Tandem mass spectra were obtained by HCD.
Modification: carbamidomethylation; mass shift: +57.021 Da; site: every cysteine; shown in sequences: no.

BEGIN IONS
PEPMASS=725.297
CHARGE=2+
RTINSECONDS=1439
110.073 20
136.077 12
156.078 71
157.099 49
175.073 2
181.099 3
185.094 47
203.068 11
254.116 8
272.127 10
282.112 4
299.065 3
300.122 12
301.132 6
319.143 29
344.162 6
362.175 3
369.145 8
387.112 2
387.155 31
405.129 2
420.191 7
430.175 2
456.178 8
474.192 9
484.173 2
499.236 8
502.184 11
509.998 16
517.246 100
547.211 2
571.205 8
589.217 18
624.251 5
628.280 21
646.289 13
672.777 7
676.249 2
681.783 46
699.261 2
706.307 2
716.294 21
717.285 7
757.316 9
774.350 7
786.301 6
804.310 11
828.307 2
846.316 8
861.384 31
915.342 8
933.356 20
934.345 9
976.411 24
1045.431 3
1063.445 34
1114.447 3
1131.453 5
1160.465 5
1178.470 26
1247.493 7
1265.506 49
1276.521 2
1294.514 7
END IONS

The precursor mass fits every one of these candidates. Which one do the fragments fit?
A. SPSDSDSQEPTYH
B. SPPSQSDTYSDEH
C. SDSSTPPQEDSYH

The answer is A, SPSDSDSQEPTYH. Matched ions (b and y): 22 for A, 5 for B and 9 for C.

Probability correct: 0.99
Explained peaks: y4 at 517.25, y1 at 156.08, y11 at 1265.51, a2 at 157.10, b2 at 185.09, y12(2+) at 681.78, y9 at 1063.45, y7 at 861.38, b4 at 387.16, y2 at 319.14, y10 at 1178.47, y8 at 976.41, y5-18 at 628.28, parent-18(2+) at 716.29, imm H at 110.07, b9 at 933.36, b6 at 589.22, y5 at 646.29, imm Y at 136.08, int PSD at 300.12, int PSDSD at 502.18, int SD at 203.07, b8 at 804.31, b3 at 272.13, b5 at 474.19, b5-18 at 456.18, b6-18 at 571.21, b9-18 at 915.34, b3-18 at 254.12, b4-18 at 369.15, y4-18 at 499.24, y11-18 at 1247.49, y12-18(2+) at 672.78, y3 at 420.19, y6 at 774.35, b12 at 1294.51, b8-18 at 786.30, y2-18 at 301.13, int PTY-18 at 344.16, b11 at 1131.45, y11-18(2+) at 624.25, y10-18 at 1160.47, int PSD-18 at 282.11, y9-18 at 1045.43, int PTY at 362.18, int SDSD at 405.13, int SD-28 at 175.07, b12-18 at 1276.52, b7 at 676.25